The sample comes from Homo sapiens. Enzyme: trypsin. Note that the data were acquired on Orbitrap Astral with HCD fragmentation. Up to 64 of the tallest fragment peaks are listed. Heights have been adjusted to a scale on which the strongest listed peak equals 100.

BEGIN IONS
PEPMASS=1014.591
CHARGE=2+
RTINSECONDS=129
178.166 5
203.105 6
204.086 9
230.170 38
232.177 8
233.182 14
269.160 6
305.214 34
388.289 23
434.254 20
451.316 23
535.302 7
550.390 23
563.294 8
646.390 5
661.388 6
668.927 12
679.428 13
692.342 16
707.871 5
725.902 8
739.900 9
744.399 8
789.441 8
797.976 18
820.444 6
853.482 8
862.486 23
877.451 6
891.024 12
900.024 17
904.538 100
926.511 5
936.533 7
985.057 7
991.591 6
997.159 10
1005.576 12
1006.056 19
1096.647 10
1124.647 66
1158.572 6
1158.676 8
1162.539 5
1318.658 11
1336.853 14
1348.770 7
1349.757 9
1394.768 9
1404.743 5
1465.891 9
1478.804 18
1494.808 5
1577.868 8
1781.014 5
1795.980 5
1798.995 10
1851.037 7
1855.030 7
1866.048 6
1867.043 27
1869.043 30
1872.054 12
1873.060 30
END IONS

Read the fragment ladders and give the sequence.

The precursor sits at m/z 1014.591 with charge 2+, so the neutral mass is 2027.167 Da.

Beginning at water plus a proton (19.018), read the y ions from the C-terminus:
y1 451.316: +432.298 = K(+304.21)
y2 550.390: +99.074 = V
y3 679.428: +129.038 = E
y5 904.538: +225.110 = maybe P + Q; order not shown
y6 1336.853: +432.315 = K(+304.21)
y7 1465.891: +129.038 = E
Last y -> MH+ (whole peptide): 562.28 = tentatively E + E, after taking off the terminal +304.21

Stepping through the b ions from the N-terminus, beginning from a proton (1.007):
b1 434.254: +433.247 = E with the terminal +304.21
b2 563.294: +129.040 = E
b3 692.342: +129.048 = E
b4 1124.647: +432.305 = K(+304.21)
b6 1349.757: +225.110 = maybe P + Q; order not shown
b7 1478.804: +129.047 = E
b8 1577.868: +99.064 = V
MH+ - H2O - last b ion: 432.30 = K(+304.21)

The steps fix (tmtpro)-EEEK(tmtpro){225.110}EVK(tmtpro), where a mass stands for residues that they leave open.

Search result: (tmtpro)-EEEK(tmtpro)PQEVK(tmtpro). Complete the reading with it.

Gap 225.110 -> PQ (225.111)
Whole peptide: calculated 2027.172 Da, measured 2027.167.

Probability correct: 99%
Peak assignments: 451.316 y1 +K(tmtpro), 550.390 y2 +V, 679.428 y3 +E, 904.538 y5 +PQ, 1336.853 y6 +K(tmtpro), 668.927 y6++, 1465.891 y7 +E, 797.976 y8++ +E, 434.254 b1 +(tmtpro)-E, 563.294 b2 +E, 692.342 b3 +E, 1124.647 b4 +K(tmtpro), 1349.757 b6 +PQ, 1478.804 b7 +E, 739.900 b7++, 1577.868 b8 +V, 789.441 b8++, 535.302 a2, 1096.647 a4, 1005.576 precursor-H2O++, 305.214 tag ion